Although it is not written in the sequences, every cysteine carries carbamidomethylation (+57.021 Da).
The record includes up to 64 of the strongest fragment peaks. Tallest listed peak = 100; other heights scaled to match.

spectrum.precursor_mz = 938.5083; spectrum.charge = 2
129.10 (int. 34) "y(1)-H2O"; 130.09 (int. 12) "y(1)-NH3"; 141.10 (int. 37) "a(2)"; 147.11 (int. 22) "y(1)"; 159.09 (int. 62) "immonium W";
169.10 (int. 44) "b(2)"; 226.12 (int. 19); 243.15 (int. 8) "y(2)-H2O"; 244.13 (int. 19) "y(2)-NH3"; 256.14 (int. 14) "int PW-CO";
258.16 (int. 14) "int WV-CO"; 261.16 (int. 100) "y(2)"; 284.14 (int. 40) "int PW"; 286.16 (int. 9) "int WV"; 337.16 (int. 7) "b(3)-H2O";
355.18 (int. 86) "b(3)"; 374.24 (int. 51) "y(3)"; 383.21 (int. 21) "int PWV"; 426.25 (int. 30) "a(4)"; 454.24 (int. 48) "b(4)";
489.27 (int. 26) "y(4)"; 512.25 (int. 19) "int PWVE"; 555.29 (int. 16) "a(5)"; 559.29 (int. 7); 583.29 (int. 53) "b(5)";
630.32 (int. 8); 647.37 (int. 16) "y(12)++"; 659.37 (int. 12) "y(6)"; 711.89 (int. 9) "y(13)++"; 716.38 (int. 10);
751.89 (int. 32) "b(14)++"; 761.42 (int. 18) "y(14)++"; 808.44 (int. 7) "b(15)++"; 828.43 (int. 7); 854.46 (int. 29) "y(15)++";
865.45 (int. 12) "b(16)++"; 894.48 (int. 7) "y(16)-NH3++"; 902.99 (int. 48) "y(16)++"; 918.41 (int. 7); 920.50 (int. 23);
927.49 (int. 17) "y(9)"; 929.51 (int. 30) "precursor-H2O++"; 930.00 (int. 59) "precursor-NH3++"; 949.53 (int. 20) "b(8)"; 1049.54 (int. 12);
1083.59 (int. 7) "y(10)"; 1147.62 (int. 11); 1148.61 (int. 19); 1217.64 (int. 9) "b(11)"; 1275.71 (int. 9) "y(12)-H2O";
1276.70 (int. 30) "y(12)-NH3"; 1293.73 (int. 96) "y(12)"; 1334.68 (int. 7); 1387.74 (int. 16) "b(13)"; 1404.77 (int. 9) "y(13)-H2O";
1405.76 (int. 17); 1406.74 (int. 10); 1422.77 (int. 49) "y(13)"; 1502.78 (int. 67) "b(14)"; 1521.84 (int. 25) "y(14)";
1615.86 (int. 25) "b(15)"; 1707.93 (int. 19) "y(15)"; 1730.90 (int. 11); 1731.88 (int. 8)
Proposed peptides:
1) APWVEPLRGPNGLDINK, 99%
Modifications: none
Chemical formula: C85H134N24O24
Precursor error: +0.9 ppm
Explained intensity: 89%
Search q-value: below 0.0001
Species: Ectocarpus siliculosus
Residues the ladder does not order: P6-L7, G9-N11, G12-L13

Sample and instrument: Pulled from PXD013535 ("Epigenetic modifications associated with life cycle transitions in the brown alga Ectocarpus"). Sample from Ectocarpus siliculosus. Sample details: strain: Ec32; material: histones from isolated nuclei; extract: acid-extracted histones, SDS-PAGE gel band, protease digest. Proteins were proteolysed with trypsin. Acquisition details: instrument Q Exactive HF-X, fragmentation HCD.